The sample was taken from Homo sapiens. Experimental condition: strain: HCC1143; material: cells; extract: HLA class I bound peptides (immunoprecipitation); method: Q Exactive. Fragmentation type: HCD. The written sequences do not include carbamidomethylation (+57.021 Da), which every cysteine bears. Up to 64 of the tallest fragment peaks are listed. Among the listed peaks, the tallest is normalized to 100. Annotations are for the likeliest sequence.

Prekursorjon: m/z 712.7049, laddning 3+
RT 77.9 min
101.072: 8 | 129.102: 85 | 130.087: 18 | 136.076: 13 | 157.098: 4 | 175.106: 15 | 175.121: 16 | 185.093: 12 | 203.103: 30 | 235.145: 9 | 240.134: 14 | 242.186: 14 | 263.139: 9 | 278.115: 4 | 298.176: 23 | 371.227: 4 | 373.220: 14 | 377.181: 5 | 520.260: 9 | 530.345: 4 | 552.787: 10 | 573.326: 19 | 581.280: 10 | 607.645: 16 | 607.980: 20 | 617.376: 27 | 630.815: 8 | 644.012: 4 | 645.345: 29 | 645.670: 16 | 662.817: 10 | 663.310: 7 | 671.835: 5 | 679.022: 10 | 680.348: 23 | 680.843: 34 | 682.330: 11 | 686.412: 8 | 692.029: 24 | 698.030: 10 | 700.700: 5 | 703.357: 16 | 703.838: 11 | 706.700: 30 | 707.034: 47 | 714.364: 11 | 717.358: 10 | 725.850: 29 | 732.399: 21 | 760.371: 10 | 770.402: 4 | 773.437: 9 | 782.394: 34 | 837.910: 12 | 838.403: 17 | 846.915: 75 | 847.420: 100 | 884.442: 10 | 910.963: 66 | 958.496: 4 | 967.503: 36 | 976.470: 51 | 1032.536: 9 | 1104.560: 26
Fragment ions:
175.121  y1 +R
530.345  y4 +KNL
617.376  y5 +S
732.399  y6 +D
847.420  y7 +D
976.470  y8 +E
1104.560  y9 +K
552.787  y9²⁺
682.330  y11²⁺ +MQ
725.850  y12²⁺ +S
782.394  y13²⁺ +I
846.915  y14²⁺ +E
910.963  y15²⁺ +K
607.645  y15³⁺
967.503  y16²⁺ +I
679.022  y17³⁺ +T
203.103  b2 +TT
573.326  b5 +IKE
686.412  b6 +I
773.437  b7 +S
1032.536  b9 +MQ
645.345  b11²⁺ +KE
760.371  b13²⁺ +DD
837.910  y14-H2O²⁺
838.403  y14-NH3²⁺
958.496  y16-H2O²⁺
185.093  b2-H2O
298.176  b3-H2O
175.106  a2
706.700  p-H2O³⁺
707.034  p-NH3³⁺
242.186  internal-IK
371.227  internal-IKE
101.072  Q immonium
607.980  y15³⁺+i
Possible sequences:
* TTIKEISMQKEDDSKNLR 99%
Modified residues: none | Calculated mass: 2135.0892 Da | Matched intensity: 68% | Observed mass: 2135.093 Da | Order not shown by the fragments: M8-Q9, K15-L17